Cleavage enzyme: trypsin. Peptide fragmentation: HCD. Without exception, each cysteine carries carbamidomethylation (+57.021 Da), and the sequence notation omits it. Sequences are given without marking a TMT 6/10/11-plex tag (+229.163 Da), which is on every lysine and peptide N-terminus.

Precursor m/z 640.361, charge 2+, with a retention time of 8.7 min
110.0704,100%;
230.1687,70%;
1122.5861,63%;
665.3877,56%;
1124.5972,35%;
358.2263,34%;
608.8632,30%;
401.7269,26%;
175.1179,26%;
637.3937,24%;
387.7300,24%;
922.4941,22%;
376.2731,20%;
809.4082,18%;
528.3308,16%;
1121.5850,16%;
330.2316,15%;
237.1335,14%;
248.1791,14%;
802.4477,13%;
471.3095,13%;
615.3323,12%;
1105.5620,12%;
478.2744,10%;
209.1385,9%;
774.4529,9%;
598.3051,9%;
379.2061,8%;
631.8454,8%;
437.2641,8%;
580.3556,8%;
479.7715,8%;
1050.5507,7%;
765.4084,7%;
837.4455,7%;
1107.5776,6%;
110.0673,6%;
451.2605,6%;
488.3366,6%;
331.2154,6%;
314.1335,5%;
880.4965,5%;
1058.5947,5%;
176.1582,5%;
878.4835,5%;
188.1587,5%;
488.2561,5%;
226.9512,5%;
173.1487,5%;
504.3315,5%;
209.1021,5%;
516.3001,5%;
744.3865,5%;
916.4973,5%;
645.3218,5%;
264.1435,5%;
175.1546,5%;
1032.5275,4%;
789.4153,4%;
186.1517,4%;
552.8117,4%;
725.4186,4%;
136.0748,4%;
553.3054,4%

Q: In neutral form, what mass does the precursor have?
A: It is 1278.707 Da, since (m/z − 1.00728) × 2 gives that value.

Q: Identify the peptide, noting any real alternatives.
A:
1) QLGHHVGFR [99%]

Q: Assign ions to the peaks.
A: y1 (175.12); y3 (379.21); y4 (478.27); y5 (615.33); y7 (809.41); y8 (922.49); b1 (358.23); b2 (471.31); b3 (528.33); b4 (665.39); b5 (802.45); b5^2 (401.73); b6^2 (451.26); b7^2 (479.77); b8^2 (553.31); y5-17 (598.31); a1 (330.23); a4 (637.39); a5 (774.45); p-17^2 (631.85); internal-HV-28 (209.14); internal-HV (237.13); imm H (110.07); cleaved tag (230.17)